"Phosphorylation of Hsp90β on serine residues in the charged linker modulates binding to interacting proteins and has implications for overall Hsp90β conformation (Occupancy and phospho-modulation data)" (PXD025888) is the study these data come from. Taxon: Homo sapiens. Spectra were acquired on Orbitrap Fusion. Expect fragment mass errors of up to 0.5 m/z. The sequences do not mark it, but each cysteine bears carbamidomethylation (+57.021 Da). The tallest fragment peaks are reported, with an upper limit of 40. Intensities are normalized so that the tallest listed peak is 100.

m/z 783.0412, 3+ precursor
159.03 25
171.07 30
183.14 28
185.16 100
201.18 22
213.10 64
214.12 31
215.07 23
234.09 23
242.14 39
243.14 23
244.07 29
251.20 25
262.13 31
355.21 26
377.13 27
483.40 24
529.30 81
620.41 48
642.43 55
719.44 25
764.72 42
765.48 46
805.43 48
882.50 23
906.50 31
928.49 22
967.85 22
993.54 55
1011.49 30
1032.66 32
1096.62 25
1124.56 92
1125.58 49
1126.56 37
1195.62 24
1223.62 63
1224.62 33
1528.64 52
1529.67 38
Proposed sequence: LVVNFDMPSSMDEYVHQIGR[+10.0083] (prob. 99%)
Mods: a heavy SILAC label on R20
Theoretical neutral mass: 2346.1012 Da
Mass error: +0.2 ppm
Matched intensity: 39%
From protein: Probable ATP-dependent RNA helicase DDX59 (DDX59, Q5T1V6)
Position in protein: 516-535
Taxon: Homo sapiens
Observed mass: 2346.102 Da
Annotation:
185.16  y1
213.10  b2
993.54  y8-H2O
1528.64  y13
620.41  y5
764.72  y13++
242.14  y2
1529.67  y13 M+1
1126.56  y9
1011.49  y8
355.21  y3
719.44  y6
483.40  y4
882.50  y7